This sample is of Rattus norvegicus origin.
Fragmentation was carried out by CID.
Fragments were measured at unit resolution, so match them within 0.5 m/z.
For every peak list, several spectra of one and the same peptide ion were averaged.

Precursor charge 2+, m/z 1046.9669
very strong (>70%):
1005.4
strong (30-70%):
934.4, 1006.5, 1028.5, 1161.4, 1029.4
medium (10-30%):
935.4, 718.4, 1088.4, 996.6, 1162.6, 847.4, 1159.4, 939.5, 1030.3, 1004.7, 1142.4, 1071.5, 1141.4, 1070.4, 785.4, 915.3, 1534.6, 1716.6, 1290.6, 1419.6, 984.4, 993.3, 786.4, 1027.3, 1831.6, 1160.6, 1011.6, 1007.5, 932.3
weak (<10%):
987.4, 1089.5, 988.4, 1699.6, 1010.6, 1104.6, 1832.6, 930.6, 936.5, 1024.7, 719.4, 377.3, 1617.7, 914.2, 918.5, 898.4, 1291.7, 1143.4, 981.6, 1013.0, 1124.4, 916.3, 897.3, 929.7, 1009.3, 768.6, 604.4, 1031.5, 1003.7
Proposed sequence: TNLTEDEEGVASENQVDSR (very strong)
Calculated monoisotopic mass: 2091.9192 Da
What each peak is: 377.3 -> y3, 604.4 -> y5, 718.4 -> y6, 719.4 -> y6 isotope, 785.4 -> b7-H2O, 847.4 -> y7, 914.2 -> b8-H2O, 915.3 -> b8-NH3, 930.6 -> y17-H2O 2+, 932.3 -> b8, 934.4 -> y8, 935.4 -> y8 isotope, 939.5 -> y17 2+, 987.4 -> y9-H2O or y18-H2O 2+, 996.6 -> y18 2+, 1005.4 -> y9, 1006.5 -> y9 isotope, 1070.4 -> b10-H2O, 1071.5 -> b10-NH3, 1088.4 -> b10, 1089.5 -> b10 isotope, 1104.6 -> y10, 1141.4 -> b11-H2O, 1142.4 -> b11-NH3, 1159.4 -> b11, 1160.6 -> b11 isotope, 1161.4 -> y11, 1162.6 -> y11 isotope, 1290.6 -> y12, 1291.7 -> y12 isotope, 1419.6 -> y13, 1534.6 -> y14, 1617.7 -> b15, 1699.6 -> b16-NH3, 1716.6 -> b16, 1831.6 -> b17, 1832.6 -> b17 isotope